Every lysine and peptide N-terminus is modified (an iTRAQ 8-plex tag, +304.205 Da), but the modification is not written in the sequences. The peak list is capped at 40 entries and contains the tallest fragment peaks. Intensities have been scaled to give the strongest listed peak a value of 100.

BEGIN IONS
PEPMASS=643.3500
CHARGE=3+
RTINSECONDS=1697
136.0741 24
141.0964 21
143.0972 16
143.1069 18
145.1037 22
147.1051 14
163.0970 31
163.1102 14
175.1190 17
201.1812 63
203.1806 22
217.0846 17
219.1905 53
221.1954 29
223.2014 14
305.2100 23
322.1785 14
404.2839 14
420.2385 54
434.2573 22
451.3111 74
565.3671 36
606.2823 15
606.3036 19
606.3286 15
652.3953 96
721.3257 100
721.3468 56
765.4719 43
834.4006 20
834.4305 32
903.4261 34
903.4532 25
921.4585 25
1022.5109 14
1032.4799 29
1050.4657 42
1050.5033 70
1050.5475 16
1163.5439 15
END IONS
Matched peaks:
b4+	721.3257
y3+	652.3953
y1+	451.3111
b7+	1050.5033
b1+	420.2385
y4+	765.4719
y2+	565.3671
b6-H2O+	903.4261
b7-H2O+	1032.4799
b6+	921.4585
whole tag	305.2100
b5+	834.4006
b3+	606.3036
Putative peptide: DGEDLSEIISNK (0.99)
Mods: only the fixed ones | Formula: C68[13C]14H138N20[15N]2O30 | Bond coverage: 10 of 11 | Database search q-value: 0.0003 | Taxon: Thermococcus eurythermalis | Order taken from the database: G2-E3

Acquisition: The origin of the sample is Thermococcus eurythermalis. Conditions of this sample: strain: A501; material: cells; medium: Thermococcales rich medium; genome: CP008887-CP008888. The sample was digested using trypsin. Source instrument: TripleTOF 5600.